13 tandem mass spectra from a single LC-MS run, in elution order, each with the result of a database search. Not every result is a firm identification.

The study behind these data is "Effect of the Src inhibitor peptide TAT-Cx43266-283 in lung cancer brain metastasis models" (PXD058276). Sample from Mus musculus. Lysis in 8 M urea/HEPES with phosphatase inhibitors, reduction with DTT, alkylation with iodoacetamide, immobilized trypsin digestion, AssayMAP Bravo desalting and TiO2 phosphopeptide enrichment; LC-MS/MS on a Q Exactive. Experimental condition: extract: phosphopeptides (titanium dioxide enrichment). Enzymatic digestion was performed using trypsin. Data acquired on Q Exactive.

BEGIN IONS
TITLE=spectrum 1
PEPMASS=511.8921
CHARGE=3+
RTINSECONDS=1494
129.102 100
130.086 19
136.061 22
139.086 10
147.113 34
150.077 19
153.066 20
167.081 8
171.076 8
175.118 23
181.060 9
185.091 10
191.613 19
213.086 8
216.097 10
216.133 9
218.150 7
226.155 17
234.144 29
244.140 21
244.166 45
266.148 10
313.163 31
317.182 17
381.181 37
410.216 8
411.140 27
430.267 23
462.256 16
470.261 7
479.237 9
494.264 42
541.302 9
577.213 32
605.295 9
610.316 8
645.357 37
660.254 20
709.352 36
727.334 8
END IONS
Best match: SRS(+79.97)PSTESQLM(+15.99)SK (fairly high)
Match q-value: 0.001; Stretches of unproven order: S1-R2, P4-E7, S8-Q9
Annotation:
- y1+, 147.11
- y2+, 234.14
- y3+, 381.18
- y4+, 494.26
- y6+, 709.35
- b2+, 244.14
- b3+, 411.14
- y1-H2O+, 129.10
- y1-NH3+, 130.09
- y2-H2O+, 216.13
- y3-CH4SO+, 317.18
- y4-CH4SO+, 430.27
- y5-NH3+, 605.30
- y6-CH4SO+, 645.36
- b3-H3PO4+, 313.16
- b4-H3PO4+, 410.22
- b5-H2O+, 577.21
- b7-H3PO4+, 727.33
- prec-H3PO4+++, 479.24
- internal PS-H2O, 167.08
- internal PS, 185.09
- internal SQ, 216.10

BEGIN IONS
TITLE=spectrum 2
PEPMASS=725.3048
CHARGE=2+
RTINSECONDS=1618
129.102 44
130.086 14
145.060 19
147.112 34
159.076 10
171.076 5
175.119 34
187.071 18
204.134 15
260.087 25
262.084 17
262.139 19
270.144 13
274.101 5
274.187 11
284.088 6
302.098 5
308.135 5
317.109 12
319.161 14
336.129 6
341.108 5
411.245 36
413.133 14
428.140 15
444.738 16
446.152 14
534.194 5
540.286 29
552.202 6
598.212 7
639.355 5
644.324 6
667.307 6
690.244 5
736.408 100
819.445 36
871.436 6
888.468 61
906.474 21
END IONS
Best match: SGDGEST(+79.97)PVEHVR (fairly high) or SGDGES(+79.97)TPVEHVR (very low)
The doubt is over which residue is modified.
Stretches of unproven order: S1-G2, S6-T7
Annotation under the best match:
- y1+, 175.12
- y2+, 274.19
- y3+, 411.25
- y4+, 540.29
- y5+, 639.36
- y6+, 736.41
- b2+, 145.06
- b3+, 260.09
- b4+, 317.11
- b5+, 446.15
- y7-H3PO4+, 819.45
- y8-H3PO4+, 906.47
- b5-H2O+, 428.14
- internal GE-CO, 159.08
- internal GE, 187.07
- internal GES, 274.10
- internal DGE-H2O, 284.09
- internal DGE, 302.10

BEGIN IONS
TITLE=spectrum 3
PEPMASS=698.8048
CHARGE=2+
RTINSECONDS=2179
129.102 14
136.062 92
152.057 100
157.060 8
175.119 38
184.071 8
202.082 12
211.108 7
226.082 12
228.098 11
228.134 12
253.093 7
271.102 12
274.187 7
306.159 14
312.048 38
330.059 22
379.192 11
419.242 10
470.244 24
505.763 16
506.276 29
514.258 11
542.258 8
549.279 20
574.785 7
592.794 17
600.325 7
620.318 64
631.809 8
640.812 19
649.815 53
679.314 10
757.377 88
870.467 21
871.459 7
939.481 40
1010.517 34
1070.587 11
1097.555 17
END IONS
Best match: GGSSAS(+79.97)LHNSLMR (high)
Stretches of unproven order: G1-S3, S4-S6
Annotation:
- y1+, 175.12
- y2+, 306.16
- y3+, 419.24
- y4+, 506.28
- y5+, 620.32
- y6+, 757.38
- y6++, 379.19
- y7+, 870.47
- b3+, 202.08
- y8-H3PO4+, 939.48
- y8-H3PO4++, 470.24
- y9-H3PO4+, 1010.52
- y9-H3PO4++, 505.76
- y10-H3PO4+, 1097.56
- y10-H3PO4++, 549.28
- y11-H3PO4++, 592.79
- b3-H2O+, 184.07
- b4-H2O+, 271.10
- b7-H3PO4+, 542.26
- b8-H3PO4+, 679.31
- prec-H3PO4++, 649.82

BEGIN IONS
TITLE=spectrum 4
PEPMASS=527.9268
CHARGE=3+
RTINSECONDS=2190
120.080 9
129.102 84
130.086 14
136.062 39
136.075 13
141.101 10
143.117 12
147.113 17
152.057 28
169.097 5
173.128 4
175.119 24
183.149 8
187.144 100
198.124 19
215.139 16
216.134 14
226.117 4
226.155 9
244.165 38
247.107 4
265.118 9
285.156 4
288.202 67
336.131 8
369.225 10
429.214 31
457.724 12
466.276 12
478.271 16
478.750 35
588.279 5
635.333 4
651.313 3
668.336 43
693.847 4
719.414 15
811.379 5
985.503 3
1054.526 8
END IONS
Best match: TLSKS(+79.97)EHSLFQPK (low) or TLS(+79.97)KSEHSLFQPK (low)
The doubt is over which residue is modified.
Annotation under the best match:
- y1+, 147.11
- y2+, 244.17
- y6+, 719.41
- y8+, 985.50
- b2+, 215.14
- y1-H2O+, 129.10
- y1-NH3+, 130.09
- y2-H2O+, 226.16
- y9-H3PO4+, 1054.53
- y11-H3PO4++, 635.33
- a2+, 187.14
- Imm-F, 120.08

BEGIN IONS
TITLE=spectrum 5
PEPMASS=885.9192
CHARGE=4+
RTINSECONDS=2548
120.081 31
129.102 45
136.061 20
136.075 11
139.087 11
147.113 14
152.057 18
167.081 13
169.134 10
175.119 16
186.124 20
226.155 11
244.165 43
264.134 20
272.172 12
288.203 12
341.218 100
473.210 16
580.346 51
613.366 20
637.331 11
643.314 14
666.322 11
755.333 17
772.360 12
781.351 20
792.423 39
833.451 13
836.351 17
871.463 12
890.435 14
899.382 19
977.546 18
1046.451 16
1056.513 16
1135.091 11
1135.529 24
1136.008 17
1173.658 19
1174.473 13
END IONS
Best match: GS(+79.97)IDREDGSFQGPTGNQHIYQPVGKPDPAAPPK (medium) or GSIDREDGS(+79.97)FQGPTGNQHIYQPVGKPDPAAPPK (very low)
The doubt is over which residue is modified.
Annotation under the best match:
- y1+, 147.11
- y2+, 244.17
- y3+, 341.22
- y6+, 580.35
- y8+, 792.42
- y10+, 977.55
- y12+, 1173.66
- y22++, 1135.09
- y1-H2O+, 129.10
- y2-H2O+, 226.16
- b7-H3PO4+, 755.33
- b9-H3PO4+, 899.38
- b10-H3PO4+, 1046.45
- b21-H3PO4++, 1135.53
- internal GK, 186.12
- Imm-F, 120.08
- Imm-Y, 136.08

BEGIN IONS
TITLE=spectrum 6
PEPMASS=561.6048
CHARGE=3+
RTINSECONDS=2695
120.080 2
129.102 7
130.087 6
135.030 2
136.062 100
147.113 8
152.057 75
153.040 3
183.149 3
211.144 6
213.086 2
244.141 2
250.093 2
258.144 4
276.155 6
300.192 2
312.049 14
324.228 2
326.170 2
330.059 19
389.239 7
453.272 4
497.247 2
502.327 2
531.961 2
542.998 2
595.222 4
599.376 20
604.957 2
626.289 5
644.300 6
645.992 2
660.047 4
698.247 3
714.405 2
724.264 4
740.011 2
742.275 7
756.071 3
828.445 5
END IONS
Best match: SRS(+79.97)TTELNDPLIEK (medium) or SRST(+79.97)TELNDPLIEK (very low)
The doubt is over which residue is modified.
Annotation under the best match:
- y1+, 147.11
- y2+, 276.16
- y3+, 389.24
- y4+, 502.33
- y5+, 599.38
- y5++, 300.19
- y6+, 714.41
- y7+, 828.45
- b2+, 244.14
- b6+, 742.28
- y1-H2O+, 129.10
- y1-NH3+, 130.09
- y2-H2O+, 258.14
- b5-H2O+, 595.22
- b6-H3PO4+, 644.30
- b6-H2O+, 724.26
- internal PLI, 324.23
- internal DPL, 326.17
- internal PLIE, 453.27

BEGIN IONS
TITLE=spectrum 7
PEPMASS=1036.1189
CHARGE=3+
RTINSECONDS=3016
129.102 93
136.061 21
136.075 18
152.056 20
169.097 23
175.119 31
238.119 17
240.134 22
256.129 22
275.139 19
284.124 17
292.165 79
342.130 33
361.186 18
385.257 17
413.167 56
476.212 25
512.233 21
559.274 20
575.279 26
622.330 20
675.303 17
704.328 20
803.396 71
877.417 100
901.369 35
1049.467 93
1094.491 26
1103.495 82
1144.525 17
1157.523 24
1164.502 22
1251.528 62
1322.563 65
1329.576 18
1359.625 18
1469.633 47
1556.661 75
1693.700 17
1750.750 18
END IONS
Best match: KYS(+79.97)DVEVPASVTGHSFASDGDSGTC(+57.02)SPLR (high)
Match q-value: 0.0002; Stretches of unproven order: K1-Y2, S3-V7, P8-T12, G13-H14, G20-D21, S22-S26, P27-L28
Annotation:
- y1+, 175.12
- y3+, 385.26
- y8+, 877.42
- y10+, 1049.47
- y11+, 1164.50
- y12+, 1251.53
- y13+, 1322.56
- y14+, 1469.63
- y15+, 1556.66
- y17+, 1750.75
- y22++, 1103.50
- b2+, 292.17
- b7+, 901.37
- y22-H2O++, 1094.49
- y23-NH3++, 1144.53
- b2-NH3+, 275.14
- b3-H3PO4+, 361.19
- b4-H3PO4+, 476.21
- b5-H3PO4+, 575.28
- b6-H3PO4+, 704.33
- b7-H3PO4+, 803.40
- internal PA, 169.10
- internal PAS-H2O, 238.12
- internal PAS, 256.13
- Imm-Y, 136.08

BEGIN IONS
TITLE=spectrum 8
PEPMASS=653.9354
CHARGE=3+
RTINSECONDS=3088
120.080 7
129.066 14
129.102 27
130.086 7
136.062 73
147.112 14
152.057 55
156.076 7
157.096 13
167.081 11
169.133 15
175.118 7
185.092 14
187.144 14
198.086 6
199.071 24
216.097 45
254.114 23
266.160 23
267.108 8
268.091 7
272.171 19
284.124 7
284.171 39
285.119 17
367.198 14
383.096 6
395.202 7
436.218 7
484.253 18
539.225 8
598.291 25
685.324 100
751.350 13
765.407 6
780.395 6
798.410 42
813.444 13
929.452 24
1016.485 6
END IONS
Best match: TNS(+79.97)PSIS(+79.97)PSMLSNAEHK (medium) or TNS(+79.97)PS(+79.97)ISPSMLSNAEHK (very low)
The doubt is over which residue is modified.
Annotation under the best match:
- y1+, 147.11
- y2+, 284.17
- y4+, 484.25
- y5+, 598.29
- y6+, 685.32
- y7+, 798.41
- y8+, 929.45
- y9+, 1016.49
- b2+, 216.10
- b3+, 383.10
- y1-H2O+, 129.10
- y1-NH3+, 130.09
- y2-H2O+, 266.16
- y3-H2O+, 395.20
- y7-H2O+, 780.40
- b2-H2O+, 198.09
- b2-NH3+, 199.07
- b3-H3PO4+, 285.12
- internal PS-CO, 157.10
- internal PS-H2O, 167.08
- internal PS, 185.09
- internal EH, 267.11

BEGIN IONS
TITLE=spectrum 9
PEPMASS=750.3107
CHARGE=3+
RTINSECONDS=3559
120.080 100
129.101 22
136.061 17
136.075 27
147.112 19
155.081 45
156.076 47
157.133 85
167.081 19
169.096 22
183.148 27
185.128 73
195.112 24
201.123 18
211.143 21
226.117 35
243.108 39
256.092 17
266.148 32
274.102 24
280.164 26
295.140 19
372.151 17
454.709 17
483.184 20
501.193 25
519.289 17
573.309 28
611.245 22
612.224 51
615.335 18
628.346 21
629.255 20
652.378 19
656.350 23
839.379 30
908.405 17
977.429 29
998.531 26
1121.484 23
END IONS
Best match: ALASNTSFFSGC(+57.02)S(+79.97)PIQEESH (fairly high)
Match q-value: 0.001; Stretches of unproven order: A1-L2, A3-S10, G11-S13, P14-I15
Annotation:
- y1+, 156.08
- y2+, 243.11
- y3+, 372.15
- y4+, 501.19
- y5+, 629.26
- y7+, 839.38
- y10++, 612.22
- b2+, 185.13
- y4-H2O+, 483.18
- y5-H2O+, 611.25
- y8-H3PO4+, 908.41
- y8-H3PO4++, 454.71
- a2+, 157.13
- internal PI-CO, 183.15
- internal PI, 211.14
- Imm-F, 120.08

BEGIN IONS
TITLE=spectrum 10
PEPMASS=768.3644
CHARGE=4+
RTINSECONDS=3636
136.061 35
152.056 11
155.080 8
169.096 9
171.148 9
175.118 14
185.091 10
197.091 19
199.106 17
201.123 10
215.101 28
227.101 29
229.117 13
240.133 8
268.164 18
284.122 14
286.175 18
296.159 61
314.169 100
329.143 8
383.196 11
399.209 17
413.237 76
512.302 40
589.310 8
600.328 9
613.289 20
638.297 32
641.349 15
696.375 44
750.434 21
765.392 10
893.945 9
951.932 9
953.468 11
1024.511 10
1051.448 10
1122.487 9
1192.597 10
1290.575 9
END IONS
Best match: (+42.01)-ATVVVEATEPEPSGSIGNPAASTS(+79.97)PSLSHR (fairly high)
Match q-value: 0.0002; Stretches of unproven order: A1-T2, A7-E11, P12-N18, P19-A20, S22-S24, P25-L27, S28-H29
Annotation:
- y1+, 175.12
- y3+, 399.21
- y6+, 696.38
- y9+, 1051.45
- y10+, 1122.49
- y12+, 1290.58
- y19++, 951.93
- b2+, 215.10
- b3+, 314.17
- b4+, 413.24
- b5+, 512.30
- b6+, 641.35
- y7-H3PO4+, 765.39
- y9-H3PO4+, 953.47
- y10-H3PO4+, 1024.51
- y12-H3PO4+, 1192.60
- b2-H2O+, 197.09
- b3-H2O+, 296.16
- a3+, 286.18
- internal PA, 169.10
- internal PS, 185.09
- internal EP-CO, 199.11
- internal TV, 201.12
- internal EP, 227.10
- internal VE, 229.12
- internal PAA, 240.13
- internal PSGS, 329.14

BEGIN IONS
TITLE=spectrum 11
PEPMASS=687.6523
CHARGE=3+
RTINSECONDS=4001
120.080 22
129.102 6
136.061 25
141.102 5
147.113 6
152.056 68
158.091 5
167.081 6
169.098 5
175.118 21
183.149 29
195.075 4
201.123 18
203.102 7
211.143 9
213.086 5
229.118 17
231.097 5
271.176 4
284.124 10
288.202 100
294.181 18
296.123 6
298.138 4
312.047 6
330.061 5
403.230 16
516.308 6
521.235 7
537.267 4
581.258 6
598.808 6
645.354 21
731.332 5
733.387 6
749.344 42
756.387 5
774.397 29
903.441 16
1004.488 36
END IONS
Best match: DLS(+79.97)PEGPAPLTEEELDLR (high)
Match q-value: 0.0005; Stretches of unproven order: D1-L2, S3-L10
Annotation:
- y1+, 175.12
- y2+, 288.20
- y3+, 403.23
- y4+, 516.31
- y5+, 645.35
- y6+, 774.40
- y7+, 903.44
- y8+, 1004.49
- b2+, 229.12
- y1-NH3+, 158.09
- y2-NH3+, 271.18
- y6-H2O+, 756.39
- y10-H2O++, 598.81
- b3-H3PO4+, 298.14
- b6-H3PO4+, 581.26
- b8-H3PO4+, 749.34
- a2+, 201.12
- internal PA-CO, 141.10
- internal PA, 169.10
- internal PL-CO, 183.15
- internal TE-CO, 203.10
- internal PL, 211.14
- internal TE-H2O, 213.09
- internal TE, 231.10
- internal PEG, 284.12

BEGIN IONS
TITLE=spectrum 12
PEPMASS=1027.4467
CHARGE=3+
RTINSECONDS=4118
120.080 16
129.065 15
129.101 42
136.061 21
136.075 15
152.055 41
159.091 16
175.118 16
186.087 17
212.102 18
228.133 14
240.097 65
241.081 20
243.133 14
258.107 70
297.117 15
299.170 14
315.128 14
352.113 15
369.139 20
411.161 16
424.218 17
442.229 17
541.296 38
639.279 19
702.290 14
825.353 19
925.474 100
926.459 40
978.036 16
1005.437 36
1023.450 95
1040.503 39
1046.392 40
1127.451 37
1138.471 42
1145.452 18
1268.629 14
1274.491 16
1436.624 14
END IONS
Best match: ENAEKDEDDVEQELANLDPTWVES(+79.97)PK (fairly high)
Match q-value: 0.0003; Stretches of unproven order: E1-A3, E4-D9, Q12-L14, A15-L17, P19-T20, V22-E23, S24-K26
Annotation:
- y3+, 411.16
- y5+, 639.28
- y6+, 825.35
- y8+, 1023.45
- y9+, 1138.47
- y12+, 1436.62
- b3+, 315.13
- b9+, 1046.39
- b10+, 1145.45
- b11+, 1274.49
- y1-H2O+, 129.10
- y4-H3PO4+, 442.23
- y5-H3PO4+, 541.30
- y8-H3PO4+, 925.47
- y8-H2O+, 1005.44
- y9-H3PO4+, 1040.50
- b3-H2O+, 297.12
- b10-H2O+, 1127.45
- internal NA, 186.09
- internal NL, 228.13
- internal EQ-H2O, 240.10
- internal EL, 243.13
- internal EQ, 258.11
- internal LAN, 299.17
- Imm-W, 159.09

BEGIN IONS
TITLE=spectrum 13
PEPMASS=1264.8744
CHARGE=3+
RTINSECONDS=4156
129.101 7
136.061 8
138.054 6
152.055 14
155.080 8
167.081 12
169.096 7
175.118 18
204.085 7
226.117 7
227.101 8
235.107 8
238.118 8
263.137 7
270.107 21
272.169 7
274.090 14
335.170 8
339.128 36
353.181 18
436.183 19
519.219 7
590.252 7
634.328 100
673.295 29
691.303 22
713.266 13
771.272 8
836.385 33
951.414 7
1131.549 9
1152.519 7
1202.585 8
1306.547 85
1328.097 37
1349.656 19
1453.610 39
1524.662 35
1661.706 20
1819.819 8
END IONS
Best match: DFSPGDS(+79.97)PPGTPPASPLSSAWHAFPEEDSDSPQFR (low) or DFS(+79.97)PGDSPPGTPPASPLSSAWHAFPEEDSDSPQFR (very low) or DFSPGDSPPGT(+79.97)PPASPLSSAWHAFPEEDSDSPQFR (very low)
The doubt is over which residue is modified.
Annotation under the best match:
- y1+, 175.12
- y5+, 634.33
- y7+, 836.39
- y8+, 951.41
- y11+, 1306.55
- y12+, 1453.61
- y13+, 1524.66
- y14+, 1661.71
- y24++, 1328.10
- a2+, 235.11
- internal PG, 155.08
- internal PA, 169.10
- internal PQ, 226.12
- internal PE, 227.10
- internal PGD, 270.11
- internal PPGT, 353.18